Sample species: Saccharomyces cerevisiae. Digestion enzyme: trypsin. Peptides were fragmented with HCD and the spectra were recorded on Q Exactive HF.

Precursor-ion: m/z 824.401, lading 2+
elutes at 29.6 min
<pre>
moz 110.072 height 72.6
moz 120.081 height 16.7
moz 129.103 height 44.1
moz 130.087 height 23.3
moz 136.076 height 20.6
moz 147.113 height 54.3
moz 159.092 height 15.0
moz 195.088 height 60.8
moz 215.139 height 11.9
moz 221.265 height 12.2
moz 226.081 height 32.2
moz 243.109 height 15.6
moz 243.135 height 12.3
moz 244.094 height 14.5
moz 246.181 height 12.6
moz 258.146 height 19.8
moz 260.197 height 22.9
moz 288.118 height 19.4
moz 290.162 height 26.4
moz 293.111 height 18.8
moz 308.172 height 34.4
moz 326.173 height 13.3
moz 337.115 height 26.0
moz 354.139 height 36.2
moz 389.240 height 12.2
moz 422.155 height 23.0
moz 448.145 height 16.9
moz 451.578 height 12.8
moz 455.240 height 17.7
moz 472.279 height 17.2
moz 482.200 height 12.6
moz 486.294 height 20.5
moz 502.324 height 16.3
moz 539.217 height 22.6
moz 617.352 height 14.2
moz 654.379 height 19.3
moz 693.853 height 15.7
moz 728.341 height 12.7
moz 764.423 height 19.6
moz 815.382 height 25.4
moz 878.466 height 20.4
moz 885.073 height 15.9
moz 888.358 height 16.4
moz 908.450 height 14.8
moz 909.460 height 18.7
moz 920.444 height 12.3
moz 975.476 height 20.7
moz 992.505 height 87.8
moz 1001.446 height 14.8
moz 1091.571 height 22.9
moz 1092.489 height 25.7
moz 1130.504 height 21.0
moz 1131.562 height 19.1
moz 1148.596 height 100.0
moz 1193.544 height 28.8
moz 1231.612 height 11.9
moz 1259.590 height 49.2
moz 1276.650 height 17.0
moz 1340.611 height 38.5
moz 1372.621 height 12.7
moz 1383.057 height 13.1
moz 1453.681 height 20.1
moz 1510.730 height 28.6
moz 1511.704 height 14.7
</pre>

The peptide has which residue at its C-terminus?
K (lysine).

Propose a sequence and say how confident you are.
ENQQGVNNFDEILK (firm)

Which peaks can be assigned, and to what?
1148.596 -> y(10), 992.505 -> y(8), 147.113 -> y(1), 129.103 -> y(1)-H2O, 354.139 -> b(3)-H2O, 226.081 -> b(2)-H2O, 130.087 -> y(1)-NH3, 260.197 -> y(2), 1091.571 -> y(9), 539.217 -> b(5)-H2O, 975.476 -> y(8)-NH3, 878.466 -> y(7), 764.423 -> y(6), 1131.562 -> y(10)-NH3, 1276.650 -> y(11), 120.081 -> imm F, 502.324 -> y(4), 693.853 -> y(12)-H2O++, 244.094 -> b(2), 617.352 -> y(5), 482.200 -> b(4)-H2O

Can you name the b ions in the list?
b2.

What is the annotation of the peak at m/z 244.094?
What appears at m/z 244.094 is b(2), namely the first 2 residues (EN), charge 1+.

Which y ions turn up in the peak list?
y1, y2, y4, y5, y6, y7, y8, y9, y10 and y11.